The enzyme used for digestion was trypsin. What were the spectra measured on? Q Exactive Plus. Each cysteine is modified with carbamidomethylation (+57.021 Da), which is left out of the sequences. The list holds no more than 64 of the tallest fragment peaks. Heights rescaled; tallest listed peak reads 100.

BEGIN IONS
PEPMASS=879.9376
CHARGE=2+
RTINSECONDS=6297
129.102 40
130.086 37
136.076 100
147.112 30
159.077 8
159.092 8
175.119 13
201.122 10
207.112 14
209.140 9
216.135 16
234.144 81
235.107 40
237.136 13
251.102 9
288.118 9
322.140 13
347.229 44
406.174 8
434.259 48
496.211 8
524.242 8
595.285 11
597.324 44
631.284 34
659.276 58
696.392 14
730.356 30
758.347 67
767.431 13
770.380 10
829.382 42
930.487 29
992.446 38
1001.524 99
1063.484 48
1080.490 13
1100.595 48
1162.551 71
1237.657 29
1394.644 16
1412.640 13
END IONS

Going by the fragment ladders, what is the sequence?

Precursor at m/z 879.9376 and 2+, hence neutral mass 1757.861 Da.

y-ion series, C-terminus onward, starting at 19.018 (water plus a proton):
y1 147.112: +128.094 = K
y2 234.144: +87.032 = S
y3 347.229: +113.085 = L/I
y4 434.259: +87.030 = S
y5 597.324: +163.065 = Y
y6 696.392: +99.068 = V
y7 767.431: +71.039 = A
y8 930.487: +163.056 = Y
y9 1001.524: +71.037 = A
y10 1100.595: +99.071 = V
y11 1237.657: +137.062 = H
Beyond the last y ion, up to the whole peptide (MH+): 521.21 = unidentified residues

b series read N-terminus first; origin at a proton (1.007):
b2 235.107: +234.100 = possibly A + Y, or F + S, or H + P
b3 322.140: +87.033 = S
b ion 659.276: +337.136 = unidentified residues
b ion 758.347: +99.071 = V
b ion 829.382: +71.035 = A
b ion 992.446: +163.064 = Y
b ion 1063.484: +71.038 = A
b ion 1162.551: +99.067 = V
b ion 1412.640: +250.089 = possibly S + Y
Remaining mass between the last b ion and MH+ - H2O: 328.22 = unidentified residues

Across the two ladders, b 322.140 to the complement of y 1237.657: 200.08 = possibly A + E

Combined: [gap 234.100]S[gap 200.08]HVAYAVYSLSK. These steps give only the mass of each gap. I and L are not distinguished.

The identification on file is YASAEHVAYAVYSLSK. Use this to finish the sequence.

Gap 234.100 -> YA (234.100)
Gap 200.08 -> AE (200.080)
The peptide's calculated mass is 1757.862 Da.

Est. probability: 99%
Labelled peaks:
m/z 129.102: y1-18
m/z 130.086: y1-17
m/z 136.076: imm Y
m/z 147.112: y1
m/z 159.077: internal AS
m/z 201.122: internal SL
m/z 207.112: a2
m/z 209.140: internal HV-28
m/z 216.135: y2-18
m/z 234.144: y2
m/z 235.107: b2
m/z 237.136: internal HV
m/z 251.102: internal YS
m/z 288.118: internal SAE
m/z 322.140: b3
m/z 347.229: y3
m/z 434.259: y4
m/z 597.324: y5
m/z 631.284: a6
m/z 659.276: b6
m/z 696.392: y6
m/z 730.356: a7
m/z 758.347: b7
m/z 767.431: y7
m/z 829.382: b8
m/z 930.487: y8
m/z 992.446: b9
m/z 1001.524: y9
m/z 1063.484: b10
m/z 1100.595: y10
m/z 1162.551: b11
m/z 1237.657: y11
m/z 1394.644: b13-18
m/z 1412.640: b13